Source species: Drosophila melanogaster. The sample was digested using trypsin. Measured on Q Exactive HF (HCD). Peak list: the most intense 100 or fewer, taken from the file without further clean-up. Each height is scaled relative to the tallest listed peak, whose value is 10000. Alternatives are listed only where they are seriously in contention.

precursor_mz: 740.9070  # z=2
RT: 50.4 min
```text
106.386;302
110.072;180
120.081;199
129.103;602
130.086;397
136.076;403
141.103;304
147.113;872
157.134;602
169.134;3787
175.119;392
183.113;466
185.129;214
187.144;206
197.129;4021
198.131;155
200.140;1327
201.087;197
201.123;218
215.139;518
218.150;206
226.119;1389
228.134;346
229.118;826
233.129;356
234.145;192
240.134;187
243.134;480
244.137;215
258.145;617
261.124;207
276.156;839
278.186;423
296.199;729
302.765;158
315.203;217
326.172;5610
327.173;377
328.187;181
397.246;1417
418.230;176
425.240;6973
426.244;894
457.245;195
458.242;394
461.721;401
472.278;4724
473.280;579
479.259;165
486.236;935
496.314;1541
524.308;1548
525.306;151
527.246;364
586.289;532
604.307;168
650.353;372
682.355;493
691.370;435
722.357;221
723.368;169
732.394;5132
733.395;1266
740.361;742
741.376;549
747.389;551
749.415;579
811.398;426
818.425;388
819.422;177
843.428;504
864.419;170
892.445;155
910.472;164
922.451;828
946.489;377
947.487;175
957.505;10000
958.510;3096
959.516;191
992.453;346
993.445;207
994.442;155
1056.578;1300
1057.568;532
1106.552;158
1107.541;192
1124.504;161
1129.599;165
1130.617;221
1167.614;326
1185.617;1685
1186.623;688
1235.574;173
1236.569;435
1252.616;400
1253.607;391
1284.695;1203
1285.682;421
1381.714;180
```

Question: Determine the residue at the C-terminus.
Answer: Lysine (K)

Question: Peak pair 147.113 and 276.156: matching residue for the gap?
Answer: The step is 129.043; glutamate (E) has residue mass 129.043 and matches it.

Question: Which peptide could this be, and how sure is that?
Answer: VPVEVPQPYPVEK
Match confidence: very strong
Next best: none in contention

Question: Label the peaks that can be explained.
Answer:
y8	957.51
b4	425.24
int. PVE	326.17
y6	732.39
y4	472.28
b2	197.13
a2	169.13
y8 M+1	958.51
y10	1185.62
b5	524.31
a5	496.31
a4	397.25
int. PQ	226.12
y9	1056.58
y6 M+1	733.40
y11	1284.70
int. PQPY	486.24
b4 M+1	426.24
y1	147.11
y2	276.16
int. VE	229.12
b3	296.20
y10 M+1	1186.62
y2-H2O	258.15
y1-H2O	129.10
b7	749.42
y4 M+1	473.28
int. PYPVE	586.29
y7-NH3	843.43
int. PQPYPV	682.36
y12(2+)	691.37
b3-H2O	278.19
imm Y	136.08
y1-NH3	130.09
int. PVE M+1	327.17
int. PVEVPQ	650.35
int. PY-CO	233.13
y10-H2O	1167.61
int. VE-CO	201.12
int. PY	261.12
int. PYPV	457.25
y8 M+2	959.52
int. VEV	328.19
y8(2+)	479.26
b2 M+1	198.13
b5 M+1	525.31

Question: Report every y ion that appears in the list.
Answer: y1, y2, y4, y6, y8, y9, y10, y11 and y12.